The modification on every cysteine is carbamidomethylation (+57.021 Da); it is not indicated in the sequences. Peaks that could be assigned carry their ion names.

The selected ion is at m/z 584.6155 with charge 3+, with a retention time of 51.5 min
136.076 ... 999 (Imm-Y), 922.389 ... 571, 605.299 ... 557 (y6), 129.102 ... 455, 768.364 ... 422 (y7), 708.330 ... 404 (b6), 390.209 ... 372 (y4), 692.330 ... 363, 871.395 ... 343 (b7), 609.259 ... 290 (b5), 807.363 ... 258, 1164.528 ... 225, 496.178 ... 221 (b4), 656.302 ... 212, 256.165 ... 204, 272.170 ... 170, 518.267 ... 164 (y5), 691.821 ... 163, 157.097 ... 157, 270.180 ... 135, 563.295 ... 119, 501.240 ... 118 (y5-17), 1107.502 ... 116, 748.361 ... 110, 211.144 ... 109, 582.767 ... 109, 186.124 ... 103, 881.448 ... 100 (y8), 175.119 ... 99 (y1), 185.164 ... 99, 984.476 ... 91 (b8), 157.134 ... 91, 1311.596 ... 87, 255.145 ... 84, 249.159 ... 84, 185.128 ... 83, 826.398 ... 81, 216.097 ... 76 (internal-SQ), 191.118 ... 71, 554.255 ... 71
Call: NDHELVYLYSQGTGR
Estimated probability: 99%
Also possible: none
Modifications: none; Formula: C76H114N22O26; Calculated mass: 1750.8275 Da; Error: -1.6 ppm; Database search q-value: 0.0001; Protein: C1q domain-containing protein (DPMN_104995, A0A9D4K0J0); Residues: 168-182; Neutral mass: 1750.825 Da

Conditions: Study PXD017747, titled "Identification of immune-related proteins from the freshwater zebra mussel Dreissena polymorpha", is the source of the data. Sample species: Dreissena polymorpha. The peptides result from digestion with trypsin. Data acquired on Q Exactive HF.